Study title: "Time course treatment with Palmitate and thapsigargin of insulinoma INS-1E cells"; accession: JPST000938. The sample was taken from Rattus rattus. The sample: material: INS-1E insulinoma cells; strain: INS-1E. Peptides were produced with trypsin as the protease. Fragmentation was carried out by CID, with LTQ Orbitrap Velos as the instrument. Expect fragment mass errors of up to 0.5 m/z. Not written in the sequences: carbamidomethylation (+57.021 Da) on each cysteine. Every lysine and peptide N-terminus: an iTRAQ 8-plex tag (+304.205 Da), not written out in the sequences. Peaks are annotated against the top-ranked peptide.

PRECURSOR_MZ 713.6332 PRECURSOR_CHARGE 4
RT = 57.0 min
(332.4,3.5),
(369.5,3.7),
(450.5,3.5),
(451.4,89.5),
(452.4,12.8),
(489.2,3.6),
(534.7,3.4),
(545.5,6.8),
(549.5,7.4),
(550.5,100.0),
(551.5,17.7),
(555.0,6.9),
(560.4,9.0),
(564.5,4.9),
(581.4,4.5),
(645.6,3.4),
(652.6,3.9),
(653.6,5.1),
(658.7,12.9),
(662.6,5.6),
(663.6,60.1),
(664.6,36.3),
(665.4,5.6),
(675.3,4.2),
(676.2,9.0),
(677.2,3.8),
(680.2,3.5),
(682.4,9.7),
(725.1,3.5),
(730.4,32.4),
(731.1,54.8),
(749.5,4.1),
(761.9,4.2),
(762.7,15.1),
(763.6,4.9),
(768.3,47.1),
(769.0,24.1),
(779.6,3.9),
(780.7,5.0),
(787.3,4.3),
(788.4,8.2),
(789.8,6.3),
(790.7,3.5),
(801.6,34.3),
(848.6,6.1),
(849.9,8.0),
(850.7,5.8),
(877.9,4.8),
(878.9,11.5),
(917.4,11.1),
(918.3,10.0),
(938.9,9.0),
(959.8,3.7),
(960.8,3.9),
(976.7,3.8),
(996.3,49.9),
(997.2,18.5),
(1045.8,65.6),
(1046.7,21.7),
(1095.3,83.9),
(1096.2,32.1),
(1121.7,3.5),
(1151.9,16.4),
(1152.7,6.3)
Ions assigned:
y1 +K 451.4
y2 +V 550.5
y3 +I 663.6
y3++ 332.4
y4 +V 762.7
b2 +EM[Oxidation] 581.4
b4 +PA 749.5
b5 +V 848.6
b15++ 996.3
b16++ +V 1045.8
b17++ +V 1095.3
b18++ +I 1151.9
y3-H2O 645.6
b13-H2O++ 878.9
y14++ or b14++ 938.9
y1 13C 452.4
y2 13C 551.5
y4 13C 763.6
Top hit: EM[Oxidation]PAVQLDTQHM[Oxidation]GTDVVIVK
Estimated confidence: 99%
Could also be: none in contention
Modifications: oxidation on M2 and oxidation on M12
Formula: C109[13C]14H207N31[15N]2O39S2
Monoisotopic mass: 2850.5081 Da
Precursor error: -1.5 ppm
Share of listed intensity explained: 52%
Backbone bonds with an ion: 8 of 19
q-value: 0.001
Protein match: SPRY domain-containing protein 7 (Spryd7, Q5M7T2)
Position in protein: 24-43
Observed mass: 2850.504 Da
Residues whose order the peaks leave open: E1-M2, P3-A4, Q6-D15